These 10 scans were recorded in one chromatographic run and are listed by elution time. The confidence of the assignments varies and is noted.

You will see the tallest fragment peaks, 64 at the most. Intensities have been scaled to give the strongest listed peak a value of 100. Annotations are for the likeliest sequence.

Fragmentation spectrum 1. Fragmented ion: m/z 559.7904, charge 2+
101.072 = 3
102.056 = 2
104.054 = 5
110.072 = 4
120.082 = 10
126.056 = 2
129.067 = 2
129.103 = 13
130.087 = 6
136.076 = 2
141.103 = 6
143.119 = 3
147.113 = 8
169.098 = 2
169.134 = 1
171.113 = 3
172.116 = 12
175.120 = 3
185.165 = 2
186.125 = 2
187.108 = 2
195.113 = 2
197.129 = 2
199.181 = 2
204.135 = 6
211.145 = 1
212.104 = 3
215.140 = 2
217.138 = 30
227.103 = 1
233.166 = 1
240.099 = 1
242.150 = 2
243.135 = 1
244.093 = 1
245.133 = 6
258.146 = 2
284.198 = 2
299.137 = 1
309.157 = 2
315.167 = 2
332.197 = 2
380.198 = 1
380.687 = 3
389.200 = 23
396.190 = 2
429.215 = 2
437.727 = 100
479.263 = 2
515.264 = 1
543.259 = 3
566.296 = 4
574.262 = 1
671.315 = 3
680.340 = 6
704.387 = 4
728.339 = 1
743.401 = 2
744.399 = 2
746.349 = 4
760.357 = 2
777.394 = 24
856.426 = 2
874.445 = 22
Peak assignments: y1 +K (147.113), y2 +G (204.135), y3 +Q (332.197), y4 +F (479.263), y5 +S (566.296), y6 +N (680.340), y7 +P (777.394), y7++ (389.200), y8 +P (874.445), y8++ (437.727), b2 +ML (245.133), y1-H2O (129.103), y1-NH3 (130.087), y2-H2O (186.125), y2-NH3 (187.108), y3-NH3 (315.167), y7-H2O++ (380.198), y7-NH3++ (380.687), y8-NH3++ (429.215), a2 (217.138), int(PP) (195.113), int(LP) (211.145), int(PN) (212.104), int(PNS) (299.137), int(PPN) (309.157), int(PPNS) (396.190), int(PPNSF) (543.259), int(PNSFQ) (574.262), int(PPNSFQ) (671.315), imm(Q) (101.072), imm(M) (104.054), imm(F) (120.082)
Sequence: MLPPNSFQGK (firm)
Error: +6.5 ppm
Precursor neutral mass: 1117.566 Da

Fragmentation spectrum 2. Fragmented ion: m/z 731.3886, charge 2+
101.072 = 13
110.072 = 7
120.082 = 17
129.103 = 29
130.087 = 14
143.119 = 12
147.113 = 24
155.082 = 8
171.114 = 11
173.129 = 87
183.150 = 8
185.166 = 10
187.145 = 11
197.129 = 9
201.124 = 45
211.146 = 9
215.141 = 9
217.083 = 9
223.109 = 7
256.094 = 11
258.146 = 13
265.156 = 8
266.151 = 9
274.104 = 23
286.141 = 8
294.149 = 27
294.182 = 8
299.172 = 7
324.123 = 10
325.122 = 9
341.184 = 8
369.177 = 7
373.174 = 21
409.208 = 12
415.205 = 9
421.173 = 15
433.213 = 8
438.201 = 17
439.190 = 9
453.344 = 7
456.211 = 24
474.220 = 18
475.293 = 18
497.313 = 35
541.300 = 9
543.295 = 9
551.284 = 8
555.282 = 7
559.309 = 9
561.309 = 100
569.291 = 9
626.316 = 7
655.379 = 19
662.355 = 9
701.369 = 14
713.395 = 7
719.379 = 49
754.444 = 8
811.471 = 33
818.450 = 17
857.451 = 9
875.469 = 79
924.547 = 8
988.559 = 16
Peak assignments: y1 +K (147.113), y2 +M(+15.99) (294.149), y5 +PGI (561.309), y6 +T (662.355), y7 +G (719.379), y8 +V (818.450), y9 +G (875.469), y10 +I (988.559), b2 +SL (201.124), b3 +G (258.146), b4 +D (373.174), b5 +T (474.220), y1-H2O (129.103), y1-NH3 (130.087), y5-CH4SO (497.313), y7-CH4SO (655.379), y7-H2O (701.369), y9-CH4SO (811.471), b5-H2O (456.211), b6-H2O (569.291), b7-H2O (626.316), a2 (173.129), int(LG-CO) (143.119), int(PG) (155.082), int(LG) (171.114), int(TI-CO) (187.145), int(TI-H2O) (197.129), int(TI) (215.141), int(DT) (217.083), int(GDT-H2O) (256.094), int(GDT) (274.104), int(LGD) (286.141), int(PGIM(+15.99)) (415.205)
Sequence: SLGDTIGVGTPGIM(+15.99)K (firm)
Error: +5.6 ppm
Precursor neutral mass: 1460.763 Da

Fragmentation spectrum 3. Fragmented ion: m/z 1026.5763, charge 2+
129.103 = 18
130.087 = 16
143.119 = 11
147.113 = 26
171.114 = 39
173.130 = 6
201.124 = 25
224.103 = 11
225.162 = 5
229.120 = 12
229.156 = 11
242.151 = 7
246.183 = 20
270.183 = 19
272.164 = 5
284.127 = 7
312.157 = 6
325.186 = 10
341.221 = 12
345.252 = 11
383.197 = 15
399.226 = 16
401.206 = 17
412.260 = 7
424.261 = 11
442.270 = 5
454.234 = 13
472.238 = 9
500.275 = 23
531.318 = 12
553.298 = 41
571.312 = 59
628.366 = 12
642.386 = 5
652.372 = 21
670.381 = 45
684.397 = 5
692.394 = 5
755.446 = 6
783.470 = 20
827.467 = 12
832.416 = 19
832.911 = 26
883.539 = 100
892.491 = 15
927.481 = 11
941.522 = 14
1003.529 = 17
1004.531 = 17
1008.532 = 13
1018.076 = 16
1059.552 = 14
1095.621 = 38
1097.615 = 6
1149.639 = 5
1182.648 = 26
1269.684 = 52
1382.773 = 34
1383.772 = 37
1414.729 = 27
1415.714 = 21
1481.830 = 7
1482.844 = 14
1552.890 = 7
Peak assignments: y1 +K (147.113), y2 +V (246.183), y3 +V (345.252), y5 +GE (531.318), y8 +PVR (883.539), y10 +PD (1095.621), y11 +S (1182.648), y12 +S (1269.684), y13 +I (1382.773), y14 +V (1481.830), y15 +A (1552.890), y16++ +T (827.467), y18++ +VE (941.522), b2 +AV (171.114), b3 +V (270.183), b4 +E (399.226), b5 +T (500.275), b6 +A (571.312), b7 +V (670.381), b8 +I (783.470), y1-H2O (129.103), y1-NH3 (130.087), y2-NH3 (229.156), b6-H2O (553.298), b7-H2O (652.372), a2 (143.119), a7 (642.386), int(IS-CO) (173.130), int(IS) (201.124), int(VE) (229.120), int(TAV) (272.164), int(DPV) (312.157), int(VETA) (401.206), y13 iso1 (1383.772)
Sequence: AVVETAVISSPDPVRGEVVK (firm)
Error: +5.7 ppm
Precursor neutral mass: 2051.138 Da

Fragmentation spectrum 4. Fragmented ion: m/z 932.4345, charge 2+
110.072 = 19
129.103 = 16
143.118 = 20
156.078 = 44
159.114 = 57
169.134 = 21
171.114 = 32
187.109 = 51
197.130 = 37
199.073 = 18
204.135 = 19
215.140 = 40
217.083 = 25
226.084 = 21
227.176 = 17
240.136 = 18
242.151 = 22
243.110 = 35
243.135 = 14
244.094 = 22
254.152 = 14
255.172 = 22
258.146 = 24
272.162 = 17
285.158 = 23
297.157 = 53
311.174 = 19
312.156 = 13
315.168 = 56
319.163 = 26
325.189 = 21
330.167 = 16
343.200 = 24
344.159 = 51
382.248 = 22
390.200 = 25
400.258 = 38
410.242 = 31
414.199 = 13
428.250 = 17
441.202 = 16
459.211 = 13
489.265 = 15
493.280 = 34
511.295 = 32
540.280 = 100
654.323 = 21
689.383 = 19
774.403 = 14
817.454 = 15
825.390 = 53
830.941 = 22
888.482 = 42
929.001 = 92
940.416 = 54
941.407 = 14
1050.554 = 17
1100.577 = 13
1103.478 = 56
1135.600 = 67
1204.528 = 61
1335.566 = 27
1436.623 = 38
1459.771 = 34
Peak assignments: y1 +H (156.078), y2 +S (243.110), y3 +T (344.159), y5 +PV (540.280), y6 +N (654.323), y8 +GN (825.390), y9 +D (940.416), y10 +Y (1103.478), y11 +T (1204.528), y12 +M (1335.566), y13 +T (1436.623), b2 +SV (187.109), b3 +A (258.146), b4 +G (315.168), b5 +L (428.250), b3-H2O (240.136), b4-H2O (297.157), b5-H2O (410.242), a2 (159.114), a5 (400.258), int(VA-CO) (143.118), int(PV-CO) (169.134), int(VA) (171.114), int(PV) (197.130), int(LT) (215.140), int(AGL) (242.151), int(GLT-H2O) (254.152), int(GLT) (272.162), int(NPV) (311.174), int(AGLT) (343.200), imm(H) (110.072)
Sequence: SVAGLTMTYDGNNPVTSH (firm)
Error: +4.1 ppm
Precursor neutral mass: 1862.854 Da

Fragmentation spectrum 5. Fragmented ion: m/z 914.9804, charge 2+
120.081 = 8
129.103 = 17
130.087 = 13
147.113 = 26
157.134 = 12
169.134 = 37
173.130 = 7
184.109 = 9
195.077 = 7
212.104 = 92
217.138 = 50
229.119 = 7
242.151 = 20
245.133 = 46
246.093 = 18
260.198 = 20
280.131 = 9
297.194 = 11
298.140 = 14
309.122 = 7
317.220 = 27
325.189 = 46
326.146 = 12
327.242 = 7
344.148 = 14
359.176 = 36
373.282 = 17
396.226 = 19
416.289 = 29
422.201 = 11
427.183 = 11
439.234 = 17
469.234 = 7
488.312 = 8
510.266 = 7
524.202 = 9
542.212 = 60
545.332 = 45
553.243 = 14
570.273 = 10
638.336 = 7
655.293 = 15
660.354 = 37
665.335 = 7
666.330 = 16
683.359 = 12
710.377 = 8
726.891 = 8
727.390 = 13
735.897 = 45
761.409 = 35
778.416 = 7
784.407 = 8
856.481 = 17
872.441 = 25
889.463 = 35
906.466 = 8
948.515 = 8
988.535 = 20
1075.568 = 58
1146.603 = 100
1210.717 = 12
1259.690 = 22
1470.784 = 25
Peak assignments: y1 +K (147.113), y2 +L (260.198), y3 +G (317.220), y4 +V (416.289), y5 +E (545.332), y6 +N(+0.98) (660.354), y7 +T (761.409), y8 +Q (889.463), y9 +V (988.535), y10 +S (1075.568), y11 +A (1146.603), y12 +I (1259.690), y14 +PN (1470.784), y14++ (735.897), b2 +LM (245.133), b3 +N (359.176), b5 +PN (570.273), b6 +I (683.359), y1-H2O (129.103), y1-NH3 (130.087), y8-NH3 (872.441), y14-H2O++ (726.891), y14-NH3++ (727.390), y15-NH3++ (784.407), b5-NH3 (553.243), b6-NH3 (666.330), a2 (217.138), precursor-NH3++ (906.466), int(NP-CO) (184.109), int(NP) (212.104), int(EV) (229.119), int(MN) (246.093), int(PNI) (325.189), int(NPN) (326.146), int(N(+0.98)EV) (344.148), int(PNIA) (396.226), int(NPNI) (439.234)
Sequence: LMNPNIASVQTN(+0.98)EVGLK (firm)
Error: +3.4 ppm
Precursor neutral mass: 1827.946 Da

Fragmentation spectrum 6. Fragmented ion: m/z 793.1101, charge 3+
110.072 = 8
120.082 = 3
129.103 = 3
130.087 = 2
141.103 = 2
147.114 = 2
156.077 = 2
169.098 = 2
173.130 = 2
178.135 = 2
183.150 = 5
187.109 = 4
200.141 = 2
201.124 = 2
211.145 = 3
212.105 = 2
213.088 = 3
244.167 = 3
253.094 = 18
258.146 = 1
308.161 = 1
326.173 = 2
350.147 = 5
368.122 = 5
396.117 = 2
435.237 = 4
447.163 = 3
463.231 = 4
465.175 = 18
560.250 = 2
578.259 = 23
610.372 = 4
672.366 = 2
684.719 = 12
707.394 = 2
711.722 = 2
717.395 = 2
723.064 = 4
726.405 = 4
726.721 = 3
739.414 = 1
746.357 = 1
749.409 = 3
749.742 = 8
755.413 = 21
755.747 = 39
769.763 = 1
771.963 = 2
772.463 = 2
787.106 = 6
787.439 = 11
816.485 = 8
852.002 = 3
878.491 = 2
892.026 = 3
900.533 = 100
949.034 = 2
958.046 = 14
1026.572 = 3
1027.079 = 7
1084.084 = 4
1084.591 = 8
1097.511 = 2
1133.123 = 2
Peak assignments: y2 +PA (187.109), y3 +A (258.146), y6 +PVR (610.372), y7 +E (739.414), y15++ (816.485), y16++ +A (852.002), y17++ +P (900.533), y18++ +D (958.046), y19++ +H (1026.572), y19+++ (684.719), y20++ +D (1084.084), y20+++ (723.064), y21+++ +P (755.413), b2 +IP (211.145), b3 +D (326.173), b4 +H (463.231), b5 +D (578.259), b7 +PA (746.357), y2-H2O (169.098), y8-NH3 (878.491), y17-NH3++ (892.026), y18-H2O++ (949.034), b3-H2O (308.161), b5-H2O (560.250), a2 (183.150), a4 (435.237), precursor-H2O+++ (787.106), precursor-NH3+++ (787.439), int(VT-CO) (173.130), int(VT) (201.124), int(PN) (212.105), int(PD) (213.088), int(DH) (253.094), int(PDH) (350.147), int(DHD) (368.122), int(PDHD) (465.175), imm(H) (110.072), y21+++ iso1 (755.747), y19++ iso1 (1027.079), y20++ iso1 (1084.591)
Sequence: IPDHDPAPNVTVLLREPVRAPA (good)
Error: +7.2 ppm
Precursor neutral mass: 2376.308 Da

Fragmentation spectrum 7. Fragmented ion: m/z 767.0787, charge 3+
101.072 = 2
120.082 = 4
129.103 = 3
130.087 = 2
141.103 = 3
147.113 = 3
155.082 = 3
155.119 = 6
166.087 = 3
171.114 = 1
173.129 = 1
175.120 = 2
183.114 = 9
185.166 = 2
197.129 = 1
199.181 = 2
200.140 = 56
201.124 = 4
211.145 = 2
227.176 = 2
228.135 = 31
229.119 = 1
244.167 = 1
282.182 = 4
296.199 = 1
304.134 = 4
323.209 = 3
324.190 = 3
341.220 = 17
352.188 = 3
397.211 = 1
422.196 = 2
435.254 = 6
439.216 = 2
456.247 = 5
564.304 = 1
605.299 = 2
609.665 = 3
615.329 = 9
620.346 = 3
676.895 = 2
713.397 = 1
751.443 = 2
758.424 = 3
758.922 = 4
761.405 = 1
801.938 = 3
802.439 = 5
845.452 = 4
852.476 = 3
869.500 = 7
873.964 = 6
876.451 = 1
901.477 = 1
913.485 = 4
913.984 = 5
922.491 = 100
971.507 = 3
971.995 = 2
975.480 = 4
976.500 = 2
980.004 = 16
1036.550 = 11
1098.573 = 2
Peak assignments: y1 +R (175.120), y8 (869.500), y8++ (435.254), y11++ +LQE (620.346), y12++ +L (676.895), y13++ +Y (758.424), y14++ +S (801.938), y15++ +S (845.452), y16++ +G (873.964), y17++ +P (922.491), y18++ +D (980.004), y19++ +L (1036.550), b2 +NL (228.135), b3 +L (341.220), b4 +D (456.247), y8-NH3 (852.476), y17-H2O++ (913.485), y17-NH3++ (913.984), b3-H2O (323.209), b3-NH3 (324.190), b4-NH3 (439.216), a2 (200.140), precursor-NH3+++ (761.405), int(PG) (155.082), int(TV-CO) (173.129), int(TV-H2O) (183.114), int(LL-CO) (199.181), int(TV) (201.124), int(LL) (227.176), int(LD) (229.119), int(PGSSYL) (605.299), imm(Q) (101.072), y13++ iso1 (758.922), y14++ iso1 (802.439)
Sequence: NLLDPGSSYLLQEPPRTVSGR (firm)
Error: +7.6 ppm
Precursor neutral mass: 2298.214 Da

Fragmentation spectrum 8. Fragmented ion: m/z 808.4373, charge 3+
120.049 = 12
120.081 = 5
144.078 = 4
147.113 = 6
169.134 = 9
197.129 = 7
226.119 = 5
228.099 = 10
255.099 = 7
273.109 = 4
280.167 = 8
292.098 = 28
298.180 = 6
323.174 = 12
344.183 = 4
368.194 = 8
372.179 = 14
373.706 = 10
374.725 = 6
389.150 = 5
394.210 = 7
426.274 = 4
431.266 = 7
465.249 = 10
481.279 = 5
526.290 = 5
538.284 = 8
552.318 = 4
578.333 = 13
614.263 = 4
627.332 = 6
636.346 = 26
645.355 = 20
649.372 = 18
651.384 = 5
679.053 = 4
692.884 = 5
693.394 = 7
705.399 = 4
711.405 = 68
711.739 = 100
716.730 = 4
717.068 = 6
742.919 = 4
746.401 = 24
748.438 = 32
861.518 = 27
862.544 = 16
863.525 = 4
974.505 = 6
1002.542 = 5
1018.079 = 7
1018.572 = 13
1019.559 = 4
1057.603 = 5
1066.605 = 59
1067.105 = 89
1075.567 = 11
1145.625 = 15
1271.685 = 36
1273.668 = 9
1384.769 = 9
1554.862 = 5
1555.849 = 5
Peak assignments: y1 +K (147.113), y5 (645.355), y6 +T (746.401), y6++ (373.706), y8 +LD (974.505), y9 +T (1075.567), y9++ (538.284), y11 +PV (1271.685), y11++ (636.346), y12 +L (1384.769), y12++ (692.884), y14 +AV (1554.862), y20++ (1018.079), y21++ +P (1066.605), y21+++ (711.405), b3 +SGM(+15.99) (292.098), b4 +P (389.150), b7 +PGA (614.263), y21-H2O++ (1057.603), b3-CH4SO (228.099), int(PGA) (226.119), int(PVT-H2O) (280.167), int(PVT) (298.180), int(PPGA) (323.174), int(PGAAA) (368.194), int(PPGAA) (394.210), int(PPGAAA) (465.249), int(PGAAAI) (481.279), int(PVTLD) (526.290), y21+++ iso1 (711.739), y20++ iso1 (1018.572), y21++ iso1 (1067.105)
Sequence: SGM(+15.99)PPGAAAIAVLPVTLDTPMNRK (good)
Error: +7.8 ppm
Precursor neutral mass: 2422.290 Da

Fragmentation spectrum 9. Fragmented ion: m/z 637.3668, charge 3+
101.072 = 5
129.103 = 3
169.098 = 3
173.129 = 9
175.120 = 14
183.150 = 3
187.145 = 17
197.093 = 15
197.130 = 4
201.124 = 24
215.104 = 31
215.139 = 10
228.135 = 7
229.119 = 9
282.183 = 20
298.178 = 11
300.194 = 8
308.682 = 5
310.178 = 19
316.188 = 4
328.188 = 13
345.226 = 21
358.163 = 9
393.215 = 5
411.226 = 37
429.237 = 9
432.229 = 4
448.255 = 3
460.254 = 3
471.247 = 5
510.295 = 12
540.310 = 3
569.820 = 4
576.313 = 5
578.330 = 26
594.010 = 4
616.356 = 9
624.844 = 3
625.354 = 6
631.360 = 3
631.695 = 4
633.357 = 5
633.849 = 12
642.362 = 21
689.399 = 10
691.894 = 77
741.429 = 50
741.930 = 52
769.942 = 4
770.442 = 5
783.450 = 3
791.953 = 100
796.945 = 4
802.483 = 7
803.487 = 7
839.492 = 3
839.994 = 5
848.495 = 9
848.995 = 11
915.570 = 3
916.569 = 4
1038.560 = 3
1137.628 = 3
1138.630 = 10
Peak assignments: y1 +R (175.120), y3 +VA (345.226), y4 +D (460.254), y5 +R (616.356), y5++ (308.682), y10++ (578.330), y11++ +Q (642.362), y12++ +V (691.894), y13++ +V (741.429), y14++ +T (791.953), y15++ +L (848.495), b2 +(+42.01)-AT (215.104), b3 +L (328.188), b4 +T (429.237), y10-NH3 (1138.630), y10-NH3++ (569.820), y11-H2O++ (633.357), y11-NH3++ (633.849), y15-H2O++ (839.492), b2-H2O (197.093), b3-H2O (310.178), b4-H2O (411.226), b5-H2O (510.295), a3 (300.194), precursor-H2O+++ (631.360), precursor-NH3+++ (631.695), int(TV-CO) (173.129), int(TL-CO) (187.145), int(TL-H2O) (197.130), int(TV) (201.124), int(TL) (215.139), int(VQ) (228.135), int(LD) (229.119), int(TLT-H2O) (298.178), int(TLT) (316.188), imm(Q) (101.072), y13++ iso1 (741.930), y15-H2O++ iso1 (839.994), y15++ iso1 (848.995)
Sequence: (+42.01)-ATLTVVQPLTLDRDVAR (firm)
Error: +8.0 ppm
Precursor neutral mass: 1909.079 Da

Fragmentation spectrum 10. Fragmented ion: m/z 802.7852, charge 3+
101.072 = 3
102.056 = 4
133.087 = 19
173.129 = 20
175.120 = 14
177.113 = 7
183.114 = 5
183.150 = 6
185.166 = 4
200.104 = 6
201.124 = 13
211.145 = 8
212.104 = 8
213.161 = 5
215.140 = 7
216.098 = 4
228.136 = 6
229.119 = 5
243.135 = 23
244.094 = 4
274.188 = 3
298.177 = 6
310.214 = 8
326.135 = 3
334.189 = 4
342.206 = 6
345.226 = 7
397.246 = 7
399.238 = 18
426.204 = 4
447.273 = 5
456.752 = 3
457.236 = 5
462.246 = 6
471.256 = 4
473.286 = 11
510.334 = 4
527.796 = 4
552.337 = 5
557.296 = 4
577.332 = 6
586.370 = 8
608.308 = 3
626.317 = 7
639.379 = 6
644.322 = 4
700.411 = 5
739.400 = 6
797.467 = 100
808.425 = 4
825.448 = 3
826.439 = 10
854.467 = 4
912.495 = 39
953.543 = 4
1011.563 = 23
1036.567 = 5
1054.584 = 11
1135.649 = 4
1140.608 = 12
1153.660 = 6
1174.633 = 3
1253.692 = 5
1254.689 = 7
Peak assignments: y1 +R (175.120), y2 +V (274.188), y3 +A (345.226), y4 +Q (473.286), y5 +I (586.370), y6 +N (700.411), y7 +P (797.467), y7++ (399.238), y8 +D (912.495), y8++ (456.752), y9 +V (1011.563), y10 +E (1140.608), y11 +L (1253.692), b2 +TV (201.124), b10 (1054.584), b11 +V (1153.660), b2-H2O (183.114), b4-H2O (426.204), b6-H2O (626.317), b7-H2O (739.400), b8-H2O (826.439), b10-H2O (1036.567), b11-H2O (1135.649), a2 (173.129), int(PL-CO) (183.150), int(LV-CO) (185.166), int(QA) (200.104), int(PL) (211.145), int(PN) (212.104), int(LV) (213.161), int(LE-CO) (215.140), int(NQ(+0.98)-CO) (216.098), int(NI) (228.136), int(EV) (229.119), int(LE) (243.135), int(NQ(+0.98)) (244.094), int(LSP) (298.177), int(PLV) (310.214), int(VLE) (342.206), int(SPLV) (397.246), imm(Q) (101.072), imm(E) (102.056), y11 iso1 (1254.689)
Sequence: TVNQ(+0.98)SLLSPLVLEVDPNIQAVR (tentative); alternatively TVN(+0.98)QSLLSPLVLEVDPNIQAVR (tentative)
These differ only in where the modification sits.
Precursor neutral mass: 2405.334 Da

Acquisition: The sample comes from Homo sapiens. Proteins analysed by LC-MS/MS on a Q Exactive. Sample details: method: Q Exactive, LC-MS/MS. Fragmented by HCD.